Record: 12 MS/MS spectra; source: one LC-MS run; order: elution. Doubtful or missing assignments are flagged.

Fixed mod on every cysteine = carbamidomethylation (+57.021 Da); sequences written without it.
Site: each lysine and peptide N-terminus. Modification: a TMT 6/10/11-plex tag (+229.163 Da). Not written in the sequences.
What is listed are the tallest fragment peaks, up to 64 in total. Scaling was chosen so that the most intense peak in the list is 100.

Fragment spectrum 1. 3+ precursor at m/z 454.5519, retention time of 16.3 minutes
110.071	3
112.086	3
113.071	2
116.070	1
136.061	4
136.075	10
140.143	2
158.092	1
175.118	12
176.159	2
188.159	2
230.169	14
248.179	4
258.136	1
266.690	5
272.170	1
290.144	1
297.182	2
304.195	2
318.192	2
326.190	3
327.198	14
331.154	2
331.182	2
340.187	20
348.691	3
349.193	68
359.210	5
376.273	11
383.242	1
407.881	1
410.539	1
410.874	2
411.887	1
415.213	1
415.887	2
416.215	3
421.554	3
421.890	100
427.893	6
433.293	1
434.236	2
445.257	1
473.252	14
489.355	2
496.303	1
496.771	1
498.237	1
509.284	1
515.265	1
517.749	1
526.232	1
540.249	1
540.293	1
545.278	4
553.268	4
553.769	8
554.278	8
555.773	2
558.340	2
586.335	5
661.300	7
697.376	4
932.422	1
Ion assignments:
- y1, 175.118
- y2, 290.144
- b1, 359.210
- b2, 473.252
- b3, 586.335
- y1-NH3, 158.092
- y4-H3PO4, 515.265
- y4-H3PO4(2+), 258.136
- b7-H3PO4(2+), 545.278
- a2, 445.257
- a3, 558.340
- precursor-H3PO4(3+), 421.890
- imm R-NH3, 112.086
- imm Y, 136.075
- cleaved tag, 230.169
Ranking: {"ENLYS[Phospho]RDR": "highly likely"}

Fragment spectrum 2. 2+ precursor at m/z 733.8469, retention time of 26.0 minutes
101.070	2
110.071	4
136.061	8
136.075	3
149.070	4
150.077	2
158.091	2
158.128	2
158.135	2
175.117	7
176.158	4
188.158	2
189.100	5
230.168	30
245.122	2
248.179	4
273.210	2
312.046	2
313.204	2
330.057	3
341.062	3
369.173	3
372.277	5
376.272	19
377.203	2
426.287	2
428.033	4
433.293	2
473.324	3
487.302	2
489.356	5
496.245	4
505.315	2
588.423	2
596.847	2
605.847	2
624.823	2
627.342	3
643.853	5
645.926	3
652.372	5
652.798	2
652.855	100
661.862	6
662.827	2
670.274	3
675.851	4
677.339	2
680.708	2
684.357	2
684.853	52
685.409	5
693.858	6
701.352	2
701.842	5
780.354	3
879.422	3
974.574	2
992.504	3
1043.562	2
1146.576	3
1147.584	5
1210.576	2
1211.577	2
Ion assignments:
- y1, 175.117
- y4, 496.245
- b1, 377.203
- y1-NH3, 158.091
- y2-NH3, 245.122
- y8-H3PO4, 780.354
- y9-H3PO4, 879.422
- y10-H3PO4, 992.504
- precursor-H3PO4(2+), 684.853
- imm Y, 136.075
- cleaved tag, 230.168
Ranking: {"M[Oxidation]IVS[Phospho]GASAYSR": "about even", "M[Oxidation]IVSGAS[Phospho]AYSR": "about even"}

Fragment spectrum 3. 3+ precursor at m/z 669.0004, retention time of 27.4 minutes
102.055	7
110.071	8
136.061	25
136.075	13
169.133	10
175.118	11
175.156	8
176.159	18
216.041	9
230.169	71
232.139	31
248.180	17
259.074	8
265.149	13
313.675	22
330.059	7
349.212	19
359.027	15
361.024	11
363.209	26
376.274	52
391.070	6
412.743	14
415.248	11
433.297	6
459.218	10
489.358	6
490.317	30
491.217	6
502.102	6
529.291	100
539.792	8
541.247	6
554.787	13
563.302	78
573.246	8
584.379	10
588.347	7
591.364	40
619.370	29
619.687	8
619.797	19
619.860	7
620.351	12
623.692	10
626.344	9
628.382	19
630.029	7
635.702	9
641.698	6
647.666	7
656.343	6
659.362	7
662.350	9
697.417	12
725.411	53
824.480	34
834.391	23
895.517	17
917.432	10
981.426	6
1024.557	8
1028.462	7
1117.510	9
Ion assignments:
- y1, 376.274
- y2, 490.317
- y3, 591.364
- y4, 834.391
- y5, 981.426
- y5(2+), 491.217
- b2, 415.248
- b3, 529.291
- b4, 626.344
- b5, 725.411
- b6, 824.480
- b7, 895.517
- b8, 1024.557
- y5-CH4SO, 917.432
- y5-CH4SO(2+), 459.218
- y7-CH4SO, 1117.510
- a5, 697.417
- precursor-CH4SO(3+), 647.666
- imm E, 102.055
- imm Y, 136.075
- imm Y(ph), 216.041
- cleaved tag, 230.169
Ranking: {"NANPVVAEM[Oxidation]Y[Phospho]TNK": "almost certain"}

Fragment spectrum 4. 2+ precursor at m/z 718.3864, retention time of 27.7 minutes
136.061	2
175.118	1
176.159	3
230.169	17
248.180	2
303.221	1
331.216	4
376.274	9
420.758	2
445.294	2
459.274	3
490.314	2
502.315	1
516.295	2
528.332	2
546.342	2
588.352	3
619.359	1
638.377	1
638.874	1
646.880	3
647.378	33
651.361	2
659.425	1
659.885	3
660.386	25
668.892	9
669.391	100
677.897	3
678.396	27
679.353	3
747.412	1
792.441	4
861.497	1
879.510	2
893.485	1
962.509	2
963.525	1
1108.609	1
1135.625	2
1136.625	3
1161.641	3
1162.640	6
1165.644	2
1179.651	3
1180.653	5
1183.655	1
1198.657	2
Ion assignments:
- y1, 376.274
- b1, 331.216
- b2, 459.274
- b3, 516.295
- b4, 679.353
- b5, 792.441
- b6, 893.485
- y2-H3PO4, 445.294
- y3-H3PO4, 546.342
- y4-H3PO4, 659.425
- y6-H3PO4, 879.510
- b7-H3PO4, 962.509
- a1, 303.221
- a4, 651.361
- precursor-H3PO4(2+), 669.391
- cleaved tag, 230.169
Ranking: {"TQGYLTS[Phospho]K": "highly likely"}

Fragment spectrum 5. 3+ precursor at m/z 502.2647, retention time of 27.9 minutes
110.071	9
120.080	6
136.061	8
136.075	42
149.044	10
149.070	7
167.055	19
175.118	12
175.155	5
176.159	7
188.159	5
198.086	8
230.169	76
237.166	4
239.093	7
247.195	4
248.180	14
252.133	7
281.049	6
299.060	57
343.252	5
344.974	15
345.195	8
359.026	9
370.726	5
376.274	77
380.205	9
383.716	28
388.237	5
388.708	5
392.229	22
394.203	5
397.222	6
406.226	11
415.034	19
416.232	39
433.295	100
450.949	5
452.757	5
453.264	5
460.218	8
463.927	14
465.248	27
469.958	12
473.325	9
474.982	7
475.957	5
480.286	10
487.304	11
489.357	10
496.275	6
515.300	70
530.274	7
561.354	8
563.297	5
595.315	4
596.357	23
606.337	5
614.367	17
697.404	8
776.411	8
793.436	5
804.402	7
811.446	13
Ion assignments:
- y1, 376.274
- y2, 433.295
- y3, 596.357
- b1, 345.195
- b2, 416.232
- b3, 515.300
- b4, 614.367
- y5-H3PO4, 793.436
- y5-H3PO4(2+), 397.222
- b5-H3PO4, 697.404
- b6-H3PO4, 811.446
- a2, 388.237
- a3, 487.304
- imm Y, 136.075
- cleaved tag, 230.169
Ranking: {"DAVVT[Phospho]NYGK": "almost certain"}

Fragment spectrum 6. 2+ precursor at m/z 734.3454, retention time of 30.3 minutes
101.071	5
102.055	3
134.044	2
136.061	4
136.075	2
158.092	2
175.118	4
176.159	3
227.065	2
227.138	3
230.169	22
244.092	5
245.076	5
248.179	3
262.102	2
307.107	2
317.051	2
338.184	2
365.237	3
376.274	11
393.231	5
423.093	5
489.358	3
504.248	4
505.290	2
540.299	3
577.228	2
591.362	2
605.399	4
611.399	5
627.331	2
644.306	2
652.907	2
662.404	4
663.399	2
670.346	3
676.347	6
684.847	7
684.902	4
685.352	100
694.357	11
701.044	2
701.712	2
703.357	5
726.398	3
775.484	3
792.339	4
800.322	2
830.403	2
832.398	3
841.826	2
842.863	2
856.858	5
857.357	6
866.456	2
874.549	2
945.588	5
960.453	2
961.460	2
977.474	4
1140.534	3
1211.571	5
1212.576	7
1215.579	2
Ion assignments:
- y1, 175.118
- y6, 504.248
- b1, 393.231
- b2, 540.299
- b3, 627.331
- b4, 726.398
- y1-NH3, 158.092
- y8-H3PO4, 644.306
- y10-H3PO4, 830.403
- y11-H3PO4, 977.474
- b6-H3PO4, 866.456
- a1, 365.237
- precursor-H3PO4(2+), 685.352
- imm Y, 136.075
- cleaved tag, 230.169
Ranking: {"YFSVAS[Phospho]GGGTGR": "almost certain"}

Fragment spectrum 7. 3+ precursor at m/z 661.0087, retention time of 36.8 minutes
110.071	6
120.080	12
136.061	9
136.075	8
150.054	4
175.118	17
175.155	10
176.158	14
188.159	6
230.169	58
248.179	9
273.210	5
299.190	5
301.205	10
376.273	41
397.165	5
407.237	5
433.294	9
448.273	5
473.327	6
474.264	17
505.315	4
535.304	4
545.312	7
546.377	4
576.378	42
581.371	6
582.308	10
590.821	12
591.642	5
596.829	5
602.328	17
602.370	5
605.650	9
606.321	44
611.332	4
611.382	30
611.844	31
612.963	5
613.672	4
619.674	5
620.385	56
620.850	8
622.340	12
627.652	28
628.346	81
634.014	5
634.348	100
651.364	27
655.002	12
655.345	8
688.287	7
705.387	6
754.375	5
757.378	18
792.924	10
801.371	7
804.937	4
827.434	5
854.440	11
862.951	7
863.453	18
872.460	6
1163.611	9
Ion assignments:
- y1, 175.118
- y4, 474.264
- y7, 757.378
- y11(2+), 590.821
- y15(2+), 792.924
- b1, 397.165
- b4, 688.287
- b5, 801.371
- b12(2+), 754.375
- y11-NH3, 1163.611
- y11-NH3(2+), 582.308
- b12-H3PO4(2+), 705.387
- precursor-H3PO4(3+), 628.346
- precursor-H2O(3+), 655.002
- imm F, 120.080
- cleaved tag, 230.169
Ranking: {"S[Phospho]SGFIPGIRPGEPTTR": "highly likely"}

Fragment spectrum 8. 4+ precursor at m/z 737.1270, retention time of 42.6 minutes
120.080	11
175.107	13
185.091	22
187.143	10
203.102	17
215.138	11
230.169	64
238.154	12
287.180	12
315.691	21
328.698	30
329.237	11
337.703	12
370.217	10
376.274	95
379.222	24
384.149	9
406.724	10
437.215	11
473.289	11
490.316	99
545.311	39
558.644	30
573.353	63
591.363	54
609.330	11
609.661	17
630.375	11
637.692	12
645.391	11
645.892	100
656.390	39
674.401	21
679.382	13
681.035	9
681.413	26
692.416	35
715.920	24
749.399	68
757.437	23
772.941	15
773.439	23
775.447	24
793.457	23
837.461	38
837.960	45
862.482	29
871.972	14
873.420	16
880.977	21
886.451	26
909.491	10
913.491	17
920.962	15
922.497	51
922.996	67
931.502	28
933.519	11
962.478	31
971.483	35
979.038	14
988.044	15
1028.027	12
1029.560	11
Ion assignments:
- y1, 376.274
- y2, 490.316
- y5, 873.420
- y5(2+), 437.215
- b1, 329.237
- b3, 545.311
- b5, 749.399
- b6, 862.482
- b7, 933.519
- b8(2+), 645.892
- b9(2+), 681.413
- b12(2+), 886.451
- y2-NH3, 473.289
- y3-H3PO4, 573.353
- y3-H3PO4(2+), 287.180
- y4-H3PO4, 674.401
- y4-H3PO4(2+), 337.703
- y5-H3PO4, 775.447
- b10-H3PO4(2+), 715.920
- b11-H3PO4(2+), 772.941
- b12-H3PO4(2+), 837.461
- b13-H3PO4(2+), 880.977
- b13-H2O(2+), 920.962
- b14-H3PO4(2+), 931.502
- b14-H2O(2+), 971.483
- b15-H3PO4(2+), 988.044
- b15-H2O(2+), 1028.027
- int TT-CO, 175.107
- int TT-H2O, 185.091
- int TI-CO, 187.143
- int TT, 203.102
- int TI, 215.138
- imm F, 120.080
- cleaved tag, 230.169
- b11-H3PO4(2+) M+1, 773.439
- b12-H3PO4(2+) M+1, 837.960
Ranking: {"VTDFGIAKAS[Phospho]NESTITTT[Phospho]NK": "more likely than not", "VTDFGIAKAS[Phospho]NESTITT[Phospho]TNK": "less likely", "VTDFGIAKAS[Phospho]NESTIT[Phospho]TTNK": "less likely"}

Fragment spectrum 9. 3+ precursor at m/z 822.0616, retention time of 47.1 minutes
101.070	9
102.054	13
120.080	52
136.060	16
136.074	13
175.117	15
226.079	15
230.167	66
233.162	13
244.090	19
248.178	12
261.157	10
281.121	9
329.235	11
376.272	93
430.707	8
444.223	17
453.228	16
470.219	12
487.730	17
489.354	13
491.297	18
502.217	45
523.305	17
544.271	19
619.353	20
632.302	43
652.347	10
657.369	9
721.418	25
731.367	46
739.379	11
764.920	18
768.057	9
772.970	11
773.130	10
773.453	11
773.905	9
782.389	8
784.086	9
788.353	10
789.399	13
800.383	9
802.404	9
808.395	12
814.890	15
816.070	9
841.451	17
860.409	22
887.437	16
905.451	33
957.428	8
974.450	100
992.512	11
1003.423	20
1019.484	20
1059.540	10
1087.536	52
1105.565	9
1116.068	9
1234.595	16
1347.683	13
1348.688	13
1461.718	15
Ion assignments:
- y1, 376.272
- y2, 523.305
- y3, 652.347
- y4, 739.379
- y6, 1003.423
- y6(2+), 502.217
- b4, 632.302
- b5, 731.367
- b6, 860.409
- b7, 974.450
- b8, 1087.536
- b9, 1234.595
- b10, 1347.683
- b11, 1461.718
- y5-H3PO4, 808.395
- y6-H3PO4, 905.451
- y6-H3PO4(2+), 453.228
- y6-CH4SO(2+), 470.219
- y7-H3PO4, 1019.484
- b7-NH3, 957.428
- a8, 1059.540
- precursor-H3PO4(3+), 789.399
- int EN-H2O, 226.079
- int LF-CO, 233.162
- int EN, 244.090
- int LF, 261.157
- imm E, 102.054
- imm F, 120.080
- cleaved tag, 230.167
- b10 M+1, 1348.688
Ranking: {"ETGDVENLFLNPS[Phospho]SEM[Oxidation]K": "highly likely", "ETGDVENLFLNPSS[Phospho]EM[Oxidation]K": "less likely"}

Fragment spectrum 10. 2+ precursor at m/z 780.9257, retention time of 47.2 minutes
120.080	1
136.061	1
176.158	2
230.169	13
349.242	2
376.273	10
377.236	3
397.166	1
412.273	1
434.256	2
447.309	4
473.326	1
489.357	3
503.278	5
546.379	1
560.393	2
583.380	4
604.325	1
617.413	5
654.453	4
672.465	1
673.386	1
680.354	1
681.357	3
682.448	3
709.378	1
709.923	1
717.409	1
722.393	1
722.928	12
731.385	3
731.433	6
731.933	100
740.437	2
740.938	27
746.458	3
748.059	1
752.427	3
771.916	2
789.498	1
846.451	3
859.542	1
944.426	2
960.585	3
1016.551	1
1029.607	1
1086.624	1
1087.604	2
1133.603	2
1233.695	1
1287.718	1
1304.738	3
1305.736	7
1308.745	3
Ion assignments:
- y1, 376.273
- y2, 447.309
- y3, 560.393
- y4, 617.413
- y5, 746.458
- y6, 859.542
- y7, 960.585
- b1, 377.236
- b2, 434.256
- b6, 944.426
- y8-H3PO4, 1029.607
- y9-H3PO4, 1086.624
- b3-H3PO4, 503.278
- b4-H3PO4, 604.325
- b5-H3PO4, 717.409
- b6-H3PO4, 846.451
- b8-H3PO4, 1016.551
- a1, 349.242
- precursor-H3PO4(2+), 731.933
- precursor-H2O(2+), 771.916
- imm F, 120.080
- cleaved tag, 230.169
Ranking: {"FGS[Phospho]TIEGLAK": "almost certain"}

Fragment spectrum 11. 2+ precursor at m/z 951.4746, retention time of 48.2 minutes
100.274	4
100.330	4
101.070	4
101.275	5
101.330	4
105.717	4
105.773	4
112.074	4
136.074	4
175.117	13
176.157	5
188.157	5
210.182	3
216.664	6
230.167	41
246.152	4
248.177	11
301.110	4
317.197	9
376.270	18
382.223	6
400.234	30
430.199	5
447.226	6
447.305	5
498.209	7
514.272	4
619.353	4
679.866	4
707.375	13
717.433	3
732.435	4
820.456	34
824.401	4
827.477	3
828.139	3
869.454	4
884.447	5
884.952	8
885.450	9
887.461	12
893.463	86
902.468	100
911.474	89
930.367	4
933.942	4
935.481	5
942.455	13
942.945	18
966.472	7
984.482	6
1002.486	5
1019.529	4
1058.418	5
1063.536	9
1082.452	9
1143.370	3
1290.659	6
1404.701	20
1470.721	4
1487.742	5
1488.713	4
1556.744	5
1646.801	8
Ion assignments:
- y1, 175.117
- y2, 246.152
- y4, 447.226
- y6, 707.375
- y7, 820.456
- y8, 935.481
- y9, 1063.536
- y11, 1290.659
- y12, 1404.701
- b1, 317.197
- b2, 498.209
- b7, 1082.452
- y4-NH3, 430.199
- y13-H3PO4, 1487.742
- b2-H3PO4, 400.234
- b3-H3PO4, 514.272
- b6-H3PO4, 869.454
- b7-H3PO4, 984.482
- precursor-H3PO4(2+), 902.468
- precursor-H2O(2+), 942.455
- precursor-NH3(2+), 942.945
- imm Q, 101.070
- cleaved tag, 230.167
Ranking: {"ST[Phospho]NNLQDIFLNSAR": "highly likely"}

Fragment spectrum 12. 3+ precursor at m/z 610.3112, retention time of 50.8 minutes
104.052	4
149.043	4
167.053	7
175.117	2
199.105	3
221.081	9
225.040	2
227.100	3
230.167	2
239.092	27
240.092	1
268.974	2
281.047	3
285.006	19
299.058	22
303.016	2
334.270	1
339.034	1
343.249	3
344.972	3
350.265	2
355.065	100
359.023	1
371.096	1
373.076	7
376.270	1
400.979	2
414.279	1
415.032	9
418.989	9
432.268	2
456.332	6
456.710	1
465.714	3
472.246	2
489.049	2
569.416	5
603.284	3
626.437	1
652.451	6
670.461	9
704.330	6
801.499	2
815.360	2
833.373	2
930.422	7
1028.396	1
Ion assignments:
- y1, 175.117
- y8, 1028.396
- b1, 343.249
- b2, 456.332
- b3, 569.416
- b4, 670.461
- b5, 801.499
- y4-H3PO4, 472.246
- y5-H3PO4, 603.284
- y6-H3PO4, 704.330
- y7-H3PO4, 833.373
- y8-H3PO4, 930.422
- y8-H3PO4(2+), 465.714
- b4-H2O, 652.451
- imm M, 104.052
- cleaved tag, 230.167
Ranking: {"LILTMPETMS[Phospho]VER": "highly likely"}

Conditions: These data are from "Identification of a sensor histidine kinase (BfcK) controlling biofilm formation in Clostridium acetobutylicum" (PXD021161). Organism of origin: Clostridium acetobutylicum. Experimental condition: medium: P2 fermentation medium. Proteins were subjected to digestion with trypsin. MS/MS on Q Exactive, fragmentation by HCD.